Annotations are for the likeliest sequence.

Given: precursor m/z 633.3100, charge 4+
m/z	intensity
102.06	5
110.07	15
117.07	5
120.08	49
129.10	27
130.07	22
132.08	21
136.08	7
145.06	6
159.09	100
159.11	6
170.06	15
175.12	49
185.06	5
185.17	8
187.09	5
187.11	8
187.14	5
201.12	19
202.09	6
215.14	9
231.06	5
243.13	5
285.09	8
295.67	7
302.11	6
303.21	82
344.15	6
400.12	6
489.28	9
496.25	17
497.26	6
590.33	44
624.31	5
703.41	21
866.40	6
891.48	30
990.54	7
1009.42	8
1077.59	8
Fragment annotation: y1 +R = 175.12, y2 +K = 303.21, y4 +AD = 489.28, y5 +T = 590.33, y5++ = 295.67, y6 +L = 703.41, y8 +ST = 891.48, y10 +SV = 1077.59, b2 +GS = 145.06, a2 = 117.07, SV-CO internal = 159.11, SV internal = 187.11, TL-CO internal = 187.14, LS internal = 201.12, TL internal = 215.14, DD internal = 231.06, EL internal = 243.13, WD internal = 302.11, DDL internal = 344.15, Imm-E = 102.06, Imm-H = 110.07, Imm-W = 159.09
Sequence: GSWDDLVEGHNELSVSTLTADKR via the M+1 peak (likely, 75%) / GSWDDLVEGHN[Deamidated]ELSVSTLTADKR (unlikely, 15%)
Source protein: Activating signal cointegrator 1 complex subunit 3 (ASCC3, Q8N3C0) | Location: 2044-2066 | Species: Homo sapiens

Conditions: The sample was taken from Homo sapiens. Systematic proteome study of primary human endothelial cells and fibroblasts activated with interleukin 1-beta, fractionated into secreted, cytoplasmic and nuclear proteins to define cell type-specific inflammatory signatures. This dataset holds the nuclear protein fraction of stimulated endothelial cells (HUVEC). The sample: strain: HUVEC (primary human umbilical vein endothelial cells); material: endothelial cells; treatment: interleukin 1-beta; extract: nuclear protein fraction; method: label-free DDA, Q Exactive. Digest: trypsin. Fragmentation was done with HCD.